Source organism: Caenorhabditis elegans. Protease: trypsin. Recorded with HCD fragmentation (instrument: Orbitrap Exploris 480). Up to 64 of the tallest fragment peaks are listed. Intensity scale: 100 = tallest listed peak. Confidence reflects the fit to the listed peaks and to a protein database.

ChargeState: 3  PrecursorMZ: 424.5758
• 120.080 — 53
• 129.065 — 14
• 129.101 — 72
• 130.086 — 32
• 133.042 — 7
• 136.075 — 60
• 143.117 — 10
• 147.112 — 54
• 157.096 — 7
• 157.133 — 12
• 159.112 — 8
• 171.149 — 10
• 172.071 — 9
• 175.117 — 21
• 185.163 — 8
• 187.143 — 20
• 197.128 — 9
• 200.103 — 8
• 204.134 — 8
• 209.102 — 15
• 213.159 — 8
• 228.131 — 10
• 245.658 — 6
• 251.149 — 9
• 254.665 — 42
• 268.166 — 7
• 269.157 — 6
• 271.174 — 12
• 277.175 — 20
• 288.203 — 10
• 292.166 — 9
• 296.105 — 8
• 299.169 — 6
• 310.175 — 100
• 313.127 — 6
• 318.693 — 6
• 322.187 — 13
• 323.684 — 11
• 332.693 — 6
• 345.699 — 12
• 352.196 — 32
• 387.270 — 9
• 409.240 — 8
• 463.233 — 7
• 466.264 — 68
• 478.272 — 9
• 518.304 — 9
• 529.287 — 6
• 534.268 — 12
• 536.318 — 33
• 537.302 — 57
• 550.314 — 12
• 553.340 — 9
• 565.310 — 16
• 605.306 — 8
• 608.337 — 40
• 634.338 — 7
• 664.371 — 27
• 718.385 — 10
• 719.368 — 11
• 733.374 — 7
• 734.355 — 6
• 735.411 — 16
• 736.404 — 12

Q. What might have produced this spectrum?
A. TIHALQAAGVYK
Match probability: 99%

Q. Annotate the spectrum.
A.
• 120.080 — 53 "?"
• 129.065 — 14 "int. AG"
• 129.101 — 72 "y1-18"
• 130.086 — 32 "y1-17"
• 133.042 — 7 "?"
• 136.075 — 60 "immonium Y"
• 143.117 — 10 "?"
• 147.112 — 54 "y1"
• 157.096 — 7 "int. GV"
• 157.133 — 12 "?"
• 159.112 — 8 "?"
• 171.149 — 10 "?"
• 172.071 — 9 "?"
• 175.117 — 21 "?"
• 185.163 — 8 "?"
• 187.143 — 20 "a2"
• 197.128 — 9 "b2-18"
• 200.103 — 8 "int. QA"
• 204.134 — 8 "?"
• 209.102 — 15 "int. HA"
• 213.159 — 8 "?"
• 228.131 — 10 "int. AGV"
• 245.658 — 6 "?"
• 251.149 — 9 "int. IH"
• 254.665 — 42 "?"
• 268.166 — 7 "?"
• 269.157 — 6 "y5^2"
• 271.174 — 12 "?"
• 277.175 — 20 "?"
• 288.203 — 10 "?"
• 292.166 — 9 "y2-18"
• 296.105 — 8 "?"
• 299.169 — 6 "int. AAGV"
• 310.175 — 100 "y2"
• 313.127 — 6 "?"
• 318.693 — 6 "?"
• 322.187 — 13 "int. IHA"
• 323.684 — 11 "b6-18^2"
• 332.693 — 6 "b6^2"
• 345.699 — 12 "?"
• 352.196 — 32 "b3"
• 387.270 — 9 "?"
• 409.240 — 8 "y3"
• 463.233 — 7 "?"
• 466.264 — 68 "y4"
• 478.272 — 9 "?"
• 518.304 — 9 "b5-18"
• 529.287 — 6 "y10^2"
• 534.268 — 12 "?"
• 536.318 — 33 "b5"
• 537.302 — 57 "y5"
• 550.314 — 12 "?"
• 553.340 — 9 "?"
• 565.310 — 16 "?"
• 605.306 — 8 "?"
• 608.337 — 40 "y6"
• 634.338 — 7 "?"
• 664.371 — 27 "b6"
• 718.385 — 10 "b7-17"
• 719.368 — 11 "y7-17"
• 733.374 — 7 "?"
• 734.355 — 6 "?"
• 735.411 — 16 "b7"
• 736.404 — 12 "y7"

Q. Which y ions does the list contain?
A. y1, y2, y3, y4, y5, y6, y7 and y10.

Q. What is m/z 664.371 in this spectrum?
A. Ion b6 is the peak at m/z 664.371: the first 6 residues (TIHALQ), charge 1+.

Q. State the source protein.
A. INTegrator complex Subunit homolog (ints-2, E5QCH1), residues 593 to 604.